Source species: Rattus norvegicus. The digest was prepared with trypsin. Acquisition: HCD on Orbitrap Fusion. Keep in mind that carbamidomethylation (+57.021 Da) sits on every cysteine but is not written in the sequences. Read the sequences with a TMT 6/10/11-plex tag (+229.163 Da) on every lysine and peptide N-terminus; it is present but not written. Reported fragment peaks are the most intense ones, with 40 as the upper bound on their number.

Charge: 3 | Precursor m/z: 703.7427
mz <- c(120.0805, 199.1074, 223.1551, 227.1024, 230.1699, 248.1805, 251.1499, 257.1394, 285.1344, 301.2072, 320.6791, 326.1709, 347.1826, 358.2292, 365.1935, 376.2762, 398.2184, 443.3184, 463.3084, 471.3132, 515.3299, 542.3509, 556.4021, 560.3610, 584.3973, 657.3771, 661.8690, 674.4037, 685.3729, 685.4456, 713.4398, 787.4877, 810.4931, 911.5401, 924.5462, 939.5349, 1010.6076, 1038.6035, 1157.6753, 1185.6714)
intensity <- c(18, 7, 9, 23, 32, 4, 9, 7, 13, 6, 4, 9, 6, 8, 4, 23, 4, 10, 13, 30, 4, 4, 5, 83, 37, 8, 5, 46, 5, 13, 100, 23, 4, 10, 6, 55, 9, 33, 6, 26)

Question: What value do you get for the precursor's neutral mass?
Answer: 2108.206 Da, i.e. (m/z − 1.00728) × 3.

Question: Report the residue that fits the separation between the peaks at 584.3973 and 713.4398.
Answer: A difference of 129.0425 is observed; it matches glutamate (E), residue mass 129.0426.

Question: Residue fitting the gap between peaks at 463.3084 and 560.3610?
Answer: Gap of 97.0526 observed, consistent with residue mass 97.0528 for proline (P).

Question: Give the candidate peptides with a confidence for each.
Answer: AGLLEPEVFHLNPSK 0.99

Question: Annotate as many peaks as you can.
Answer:
m/z 376.2762: y1
m/z 463.3084: y2
m/z 560.3610: y3
m/z 674.4037: y4
m/z 787.4877: y5
m/z 924.5462: y6
m/z 301.2072: b1
m/z 358.2292: b2
m/z 471.3132: b3
m/z 584.3973: b4
m/z 713.4398: b5
m/z 810.4931: b6
m/z 939.5349: b7
m/z 1038.6035: b8
m/z 1185.6714: b9
m/z 661.8690: b10++
m/z 223.1551: y2-H2O++
m/z 542.3509: y3-H2O
m/z 657.3771: y4-NH3
m/z 443.3184: a3
m/z 556.4021: a4
m/z 685.4456: a5
m/z 911.5401: a7
m/z 1010.6076: a8
m/z 1157.6753: a9
m/z 199.1074: EP-CO internal
m/z 227.1024: EP internal
m/z 251.1499: HL internal
m/z 257.1394: FH-CO internal
m/z 285.1344: FH internal
m/z 326.1709: PEV internal
m/z 365.1935: HLN internal
m/z 398.2184: FHL internal
m/z 120.0805: immonium F
m/z 230.1699: cleaved tag

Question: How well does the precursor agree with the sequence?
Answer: Calc. m/z 703.7418, error +1.3 ppm.

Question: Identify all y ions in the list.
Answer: y1, y2, y3, y4, y5 and y6.